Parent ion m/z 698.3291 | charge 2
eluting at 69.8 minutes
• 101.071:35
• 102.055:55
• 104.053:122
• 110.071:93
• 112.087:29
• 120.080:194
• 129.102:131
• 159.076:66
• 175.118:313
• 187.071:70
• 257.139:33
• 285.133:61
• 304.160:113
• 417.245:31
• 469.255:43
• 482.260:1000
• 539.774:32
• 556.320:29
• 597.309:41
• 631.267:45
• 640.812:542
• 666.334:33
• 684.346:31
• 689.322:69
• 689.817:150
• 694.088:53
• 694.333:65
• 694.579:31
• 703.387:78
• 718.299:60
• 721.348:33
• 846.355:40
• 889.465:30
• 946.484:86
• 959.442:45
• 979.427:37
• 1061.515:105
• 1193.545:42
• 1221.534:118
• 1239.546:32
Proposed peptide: DAMDGWFRLER
Posterior probability: 99%
PTMs: none; Molecular formula: C61H90N18O18S; Error: +2.5 ppm; Intensity explained: 78%; Bonds covered: 7 of 10; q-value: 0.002; Neutral mass: 1394.644 Da
Assigned peaks: Imm-E (102.055), Imm-M (104.053), Imm-R-17 (112.087), Imm-F (120.080), a2 (159.076), y1 (175.118), b2 (187.071), y2 (304.160), y3 (417.245), y7^2 (482.260), y8^2 (539.774), y4-17 (556.320), y10^2 (640.812), precursor-18^2 (689.322), precursor-17^2 (689.817), y5-17 (703.387), y6-17 (889.465), y7-17 (946.484), y8-17 (1061.515), a10 (1193.545), b10 (1221.534)

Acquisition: Sample details: material: tempeh; extract: SDS lysate, S-Trap tryptic peptides. Digest: trypsin. Run on Orbitrap Exploris 480, fragmented with HCD.